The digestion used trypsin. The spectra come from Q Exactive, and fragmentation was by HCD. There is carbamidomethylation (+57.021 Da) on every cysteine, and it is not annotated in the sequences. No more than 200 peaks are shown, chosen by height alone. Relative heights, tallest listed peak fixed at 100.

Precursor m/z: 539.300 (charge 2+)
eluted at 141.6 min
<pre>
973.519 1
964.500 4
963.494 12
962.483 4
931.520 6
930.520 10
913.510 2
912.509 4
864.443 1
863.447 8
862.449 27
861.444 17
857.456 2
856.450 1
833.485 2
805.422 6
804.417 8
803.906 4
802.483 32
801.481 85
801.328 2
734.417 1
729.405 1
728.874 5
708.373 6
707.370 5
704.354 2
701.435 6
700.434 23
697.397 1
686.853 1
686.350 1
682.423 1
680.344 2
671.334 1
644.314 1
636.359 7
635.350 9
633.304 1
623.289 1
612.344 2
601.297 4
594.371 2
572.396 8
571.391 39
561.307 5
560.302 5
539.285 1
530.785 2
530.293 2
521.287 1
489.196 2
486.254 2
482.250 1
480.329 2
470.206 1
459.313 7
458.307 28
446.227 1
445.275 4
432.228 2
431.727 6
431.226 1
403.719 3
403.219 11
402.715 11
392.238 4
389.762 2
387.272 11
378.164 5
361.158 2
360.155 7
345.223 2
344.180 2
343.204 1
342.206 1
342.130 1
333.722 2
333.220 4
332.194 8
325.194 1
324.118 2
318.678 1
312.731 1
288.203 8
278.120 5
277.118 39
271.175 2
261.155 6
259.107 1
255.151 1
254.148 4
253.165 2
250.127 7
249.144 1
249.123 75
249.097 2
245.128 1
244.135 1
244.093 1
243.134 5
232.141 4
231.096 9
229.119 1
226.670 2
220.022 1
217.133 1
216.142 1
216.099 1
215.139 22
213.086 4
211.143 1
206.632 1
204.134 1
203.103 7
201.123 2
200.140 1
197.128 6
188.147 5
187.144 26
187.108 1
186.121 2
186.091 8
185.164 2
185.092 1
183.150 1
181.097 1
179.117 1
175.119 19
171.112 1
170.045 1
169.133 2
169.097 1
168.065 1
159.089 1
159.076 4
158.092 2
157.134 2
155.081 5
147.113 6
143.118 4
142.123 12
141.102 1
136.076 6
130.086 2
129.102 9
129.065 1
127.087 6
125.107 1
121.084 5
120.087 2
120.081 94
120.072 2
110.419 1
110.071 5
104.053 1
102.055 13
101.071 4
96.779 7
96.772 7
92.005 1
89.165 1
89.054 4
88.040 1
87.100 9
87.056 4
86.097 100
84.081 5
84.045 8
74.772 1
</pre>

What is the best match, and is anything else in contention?
FETELAVIR
How sure: very high, 99%
Also possible: n/a

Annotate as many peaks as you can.
  86.097 immonium L/I
  120.081 immonium F
  801.481 y7
  249.123 a2
  277.118 b2
  571.391 y5
  802.483 y7 iso1
  458.307 y4
  700.434 y6
  215.139 internal-EL-CO
  175.119 y1
  102.055 immonium E
  387.272 y3
  930.520 y8
  231.096 internal-ET
  87.100 immonium L/I iso1
  84.045 immonium E-H2O
  572.396 y5 iso1
  288.203 y2
  250.127 a2 iso1
  203.103 internal-ET-CO
  360.155 b3-H2O
  459.313 y4 iso1
  701.435 y6 iso1
  931.520 y8 iso1
  378.164 b3
  278.120 b2 iso1
  121.084 immonium F iso1
  243.134 internal-EL
  912.509 y8-H2O
  143.118 internal-AV-CO
  392.238 y7-H2O^2+
  213.086 internal-ET-H2O
  530.785 precursor-NH3^2+
  344.180 internal-TEL
  530.293 precursor-H2O^2+
  913.510 y8-H2O iso1
  271.175 y2-NH3
  361.158 b3-H2O iso1
  158.092 y1-NH3
  489.196 b4-H2O
  171.112 internal-AV
  682.423 y6-H2O
  342.206 y6-NH3^2+
  259.107 b2-H2O
  244.135 internal-EL iso1
  216.142 internal-EL-CO iso1